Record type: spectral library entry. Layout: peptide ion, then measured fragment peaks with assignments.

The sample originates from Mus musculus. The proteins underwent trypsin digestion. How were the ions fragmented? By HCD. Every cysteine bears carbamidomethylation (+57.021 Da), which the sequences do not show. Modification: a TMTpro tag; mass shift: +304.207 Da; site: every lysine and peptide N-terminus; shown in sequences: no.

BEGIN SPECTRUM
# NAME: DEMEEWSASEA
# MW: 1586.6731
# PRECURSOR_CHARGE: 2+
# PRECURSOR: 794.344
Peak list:
159.076, int 386 = internal SA
159.091, int 5834 = W immonium
171.076, int 245
187.086, int 326
189.087, int 909 = internal SE-28
199.071, int 459 = internal SE-18
201.087, int 1484 = y2-18
217.082, int 1555 = internal SE
219.097, int 262 = y2
228.098, int 548
241.082, int 260 = internal EE-18
259.092, int 424 = internal EE
270.108, int 391
288.119, int 373 = y3-18
306.129, int 444 = y3
327.145, int 330
357.140, int 241
405.187, int 388
420.241, int 555 = b1
451.320, int 251
469.709, int 292
549.284, int 1182 = b2
562.749, int 273
606.264, int 222
632.777, int 249
680.324, int 2123 = b3
781.372, int 317 = a4
809.367, int 3693 = b4
910.415, int 710 = a5
920.400, int 314 = b5-18
938.409, int 9999 = b5
1064.452, int 3203
1082.461, int 631
1096.493, int 776 = a6
1124.488, int 1699 = b6
1193.510, int 1019 = b7-18
1211.520, int 1005 = b7
1264.548, int 580 = b8-18
1282.561, int 432 = b8
1351.580, int 273 = b9-18
END SPECTRUM
Reliability: 99%

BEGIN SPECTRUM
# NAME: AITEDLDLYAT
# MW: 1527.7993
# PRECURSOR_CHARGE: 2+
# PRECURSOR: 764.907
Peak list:
120.065, int 160 = y1
136.076, int 3447 = Y immonium
173.092, int 1280 = y2-18
191.102, int 185 = y2
201.123, int 547 = internal DL-28
207.113, int 646 = internal YA-28
227.066, int 180 = internal ED-18
229.118, int 734 = internal DL
231.097, int 164 = internal TE
235.108, int 474 = internal YA
245.077, int 344 = internal ED
249.160, int 256 = internal LY-28
277.155, int 183 = internal LY
336.155, int 834 = y3-18
344.145, int 747 = internal DLD
346.124, int 776 = internal TED
351.211, int 386
376.251, int 908 = b1
408.725, int 223
417.730, int 695
455.177, int 151
473.188, int 238 = internal EDLD
474.272, int 552
489.335, int 2634 = b2
522.780, int 249
531.785, int 237
572.372, int 317 = b3-18
574.235, int 473
590.383, int 1629 = b3
701.415, int 166 = b4-18
719.425, int 1880 = b4
816.442, int 255 = b5-18
834.451, int 5834 = b5
947.536, int 666 = b6
1044.553, int 284 = b7-18
1061.562, int 154
1062.561, int 9999 = b7
1147.652, int 268 = a8
1175.647, int 2717 = b8
1338.712, int 265 = b9
END SPECTRUM
Reliability: 99%

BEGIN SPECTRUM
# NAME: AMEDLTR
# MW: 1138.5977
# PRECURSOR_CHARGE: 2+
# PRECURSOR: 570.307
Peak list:
136.076, int 6092
153.147, int 925
154.150, int 1129
158.092, int 1043 = y1-17
168.113, int 1634
175.119, int 4832 = y1
230.170, int 1995
233.180, int 1027
259.140, int 932 = y2-17
294.177, int 1898
305.214, int 1692 = intact tag
388.288, int 974
389.251, int 5077 = y3
391.072, int 1521
419.257, int 9999
451.320, int 4374
504.158, int 1051
504.277, int 1242 = y4
517.293, int 1522
522.356, int 1993
566.347, int 2220
587.347, int 5127
623.351, int 2869
636.335, int 986 = b3
636.443, int 926
661.384, int 1039
671.385, int 942
681.374, int 4804
734.382, int 2684
751.361, int 6978 = b4
802.460, int 978
810.416, int 1177
864.443, int 1662 = b5
944.538, int 1234
974.481, int 1000
978.476, int 3569
979.471, int 8538
979.583, int 1080
982.475, int 5065
984.485, int 3699
END SPECTRUM
Reliability: 95%

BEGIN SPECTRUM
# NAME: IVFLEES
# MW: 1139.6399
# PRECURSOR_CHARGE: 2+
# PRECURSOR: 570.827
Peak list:
120.081, int 2068 = F immonium
136.076, int 188
150.128, int 249
199.071, int 1667
210.160, int 2636
213.087, int 217
215.139, int 301 = internal LE-28
217.082, int 3423 = y2-18
231.097, int 217 = internal EE-28
233.165, int 312 = internal FL-28
235.092, int 593 = y2
238.155, int 231
241.082, int 1050 = internal EE-18
243.134, int 957 = internal LE
259.092, int 841 = internal EE
261.160, int 246 = internal FL
305.214, int 273 = intact tag
310.103, int 166
328.114, int 1169
332.722, int 163
346.125, int 379 = y3-18
372.177, int 170 = internal LEE
389.264, int 209
390.203, int 172 = internal FLE
390.304, int 707 = a1
418.299, int 2181 = b1
489.373, int 207 = a2
517.367, int 4209 = b2
540.810, int 597
636.440, int 516 = a3
662.370, int 198
664.435, int 9999 = b3
749.525, int 581 = a4
775.452, int 262
777.519, int 5229 = b4
878.568, int 308 = a5
902.493, int 665
903.497, int 2719
906.562, int 4123 = b5
938.516, int 181
END SPECTRUM
Reliability: 98%